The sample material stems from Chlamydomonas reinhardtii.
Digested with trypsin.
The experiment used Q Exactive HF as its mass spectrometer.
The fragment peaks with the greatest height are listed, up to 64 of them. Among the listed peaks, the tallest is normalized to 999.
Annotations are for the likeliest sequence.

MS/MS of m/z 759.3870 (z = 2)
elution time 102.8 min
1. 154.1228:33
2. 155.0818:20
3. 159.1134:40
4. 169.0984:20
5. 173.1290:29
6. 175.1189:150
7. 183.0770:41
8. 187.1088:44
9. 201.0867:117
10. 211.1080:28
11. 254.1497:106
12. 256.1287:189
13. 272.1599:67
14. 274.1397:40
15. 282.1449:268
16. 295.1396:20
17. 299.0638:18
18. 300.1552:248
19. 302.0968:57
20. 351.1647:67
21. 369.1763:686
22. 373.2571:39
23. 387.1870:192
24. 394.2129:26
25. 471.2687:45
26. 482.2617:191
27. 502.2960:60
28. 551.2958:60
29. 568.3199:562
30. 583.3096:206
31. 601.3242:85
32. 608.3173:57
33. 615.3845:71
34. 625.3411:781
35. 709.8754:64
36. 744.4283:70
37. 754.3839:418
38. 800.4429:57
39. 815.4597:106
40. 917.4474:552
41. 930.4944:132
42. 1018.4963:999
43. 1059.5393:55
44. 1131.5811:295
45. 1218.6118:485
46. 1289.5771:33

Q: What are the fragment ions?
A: y1 at 175.1189, y4 at 471.2687, y5 at 568.3199, y6 at 625.3411, y7 at 754.3839, y8 at 917.4474, y9 at 1018.4963, y10 at 1131.5811, y11 at 1218.6118, b2 at 201.0867, b3 at 300.1552, b4 at 387.1870, b6 at 601.3242, y5-NH3 at 551.2958, y6-NH3 at 608.3173, b2-H2O at 183.0770, b3-H2O at 282.1449, b4-H2O at 369.1763, b5-H2O at 482.2617, b6-H2O at 583.3096, a3 at 272.1599, GP internal at 155.0818, SV-CO internal at 159.1134, PA internal at 169.0984, SV internal at 187.1088, SVS-H2O internal at 256.1287, SVS internal at 274.1397

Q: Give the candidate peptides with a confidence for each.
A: (ac)-ASVSITYEGPPAQR [very strong, 99%]

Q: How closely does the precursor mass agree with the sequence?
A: The expected m/z is 759.3834, making the error +4.8 ppm.

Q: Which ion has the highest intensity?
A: The signal at m/z 1018.4963 is annotated y9: the last 9 residues (TYEGPPAQR), charge 1+.

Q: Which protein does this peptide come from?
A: TUG ubiquitin-like domain-containing protein (CHLRE_10g443650v5, A0A2K3DAN0), residues 2 to 15.

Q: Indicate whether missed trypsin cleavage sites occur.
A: Zero.